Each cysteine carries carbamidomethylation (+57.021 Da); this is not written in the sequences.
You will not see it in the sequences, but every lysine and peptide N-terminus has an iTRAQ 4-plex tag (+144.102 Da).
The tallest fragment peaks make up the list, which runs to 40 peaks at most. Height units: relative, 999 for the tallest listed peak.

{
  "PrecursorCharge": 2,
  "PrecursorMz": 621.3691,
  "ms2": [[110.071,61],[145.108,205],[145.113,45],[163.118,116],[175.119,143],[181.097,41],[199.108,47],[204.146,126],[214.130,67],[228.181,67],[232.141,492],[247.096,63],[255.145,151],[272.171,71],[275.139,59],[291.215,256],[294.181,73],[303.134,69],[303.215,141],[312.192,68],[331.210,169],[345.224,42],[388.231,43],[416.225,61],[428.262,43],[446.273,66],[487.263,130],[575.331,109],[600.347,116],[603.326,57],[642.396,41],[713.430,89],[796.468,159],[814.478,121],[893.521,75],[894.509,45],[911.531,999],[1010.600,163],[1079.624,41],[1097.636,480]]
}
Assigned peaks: tag ion at 145.11, y_1 at 175.12, int PT-H2O at 181.10, int PT at 199.11, a_1 at 204.15, b_1 at 232.14, y_2-NH3 at 255.15, y_2 at 272.17, int PTL-H2O at 294.18, a_2 at 303.22, int PTL at 312.19, b_2 at 331.21, y_4 at 416.23, b_3 at 428.26, y_5 at 487.26, y_6 at 600.35, b_5 at 642.40, y_7 at 713.43, y_8-H2O at 796.47, y_8 at 814.48, y_9-H2O at 893.52, y_9-NH3 at 894.51, y_9 at 911.53, y_10 at 1010.60
Best hit: SVPTLIAGSPR (prob. 99%)
Mods: only the fixed ones | Formula: C52[13C]3H96N15[15N]O16 | Calculated monoisotopic mass: 1240.7261 Da | Mass error: -2.0 ppm | Explained intensity: 70% | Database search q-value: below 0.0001 | Order not fixed by the main ion series: G8-S9

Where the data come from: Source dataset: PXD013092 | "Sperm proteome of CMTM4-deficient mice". The sample comes from Mus musculus. The sample: material: sperm; itraq mix: Cmtm4 knockout and wild type. For digestion, trypsin was used. Analysis was carried out on Q Exactive.